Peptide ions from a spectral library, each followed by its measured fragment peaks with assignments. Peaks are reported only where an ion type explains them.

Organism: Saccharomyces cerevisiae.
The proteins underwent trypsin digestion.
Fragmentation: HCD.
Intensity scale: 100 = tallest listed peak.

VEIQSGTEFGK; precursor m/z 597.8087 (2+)
(86.097, 100) [immonium L/I]
(229.120, 84) [b2]
(725.353, 67) [y7]
(201.125, 62) [a2]
(129.103, 34) [y1-H2O]
(966.495, 34) [y9]
(853.411, 29) [y8]
(836.385, 27) [y8-NH3]
(351.206, 21) [y3]
(147.114, 18) [y1]
(102.056, 16) [immonium E]
(120.082, 16) [immonium F]
Probability correct: 0.99